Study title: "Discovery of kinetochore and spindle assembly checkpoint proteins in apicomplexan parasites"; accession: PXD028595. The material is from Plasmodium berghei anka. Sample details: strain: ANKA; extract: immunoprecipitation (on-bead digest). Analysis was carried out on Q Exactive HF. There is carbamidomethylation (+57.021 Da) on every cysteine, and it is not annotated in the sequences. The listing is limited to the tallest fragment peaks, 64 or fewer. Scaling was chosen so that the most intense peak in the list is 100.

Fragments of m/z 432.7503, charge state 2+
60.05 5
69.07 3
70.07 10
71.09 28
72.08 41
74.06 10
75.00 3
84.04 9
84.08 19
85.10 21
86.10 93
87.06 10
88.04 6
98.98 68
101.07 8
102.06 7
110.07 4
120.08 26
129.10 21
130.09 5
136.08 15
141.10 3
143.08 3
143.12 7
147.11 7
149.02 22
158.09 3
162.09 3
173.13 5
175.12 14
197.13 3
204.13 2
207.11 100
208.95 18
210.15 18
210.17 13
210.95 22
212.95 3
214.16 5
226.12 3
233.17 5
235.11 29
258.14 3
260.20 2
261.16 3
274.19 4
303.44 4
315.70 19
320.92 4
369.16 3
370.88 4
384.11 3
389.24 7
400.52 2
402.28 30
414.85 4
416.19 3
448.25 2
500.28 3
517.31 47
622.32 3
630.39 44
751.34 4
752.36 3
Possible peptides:
- SFIKN[Deamidated]VR, 0.90
- SFIN[Deamidated]KVR, 0.10
The order of two neighbouring residues is in doubt.
Formula: C39H65N11O11
Share of listed intensity explained: 51%
Residues whose order the peaks leave open: K4-N5
Fragment ions (first sequence): 175.12 y1; 274.19 y2; 517.31 y4; 630.39 y5; 315.70 y5++; 389.24 y6++; 235.11 b2; 158.09 y1-NH3; 500.28 y4-NH3; 60.05 a1; 207.11 a2; 233.17 internal FI-CO; 261.16 internal FI; 72.08 imm. V; 84.08 imm. K-NH3; 86.10 imm. L/I; 120.08 imm. F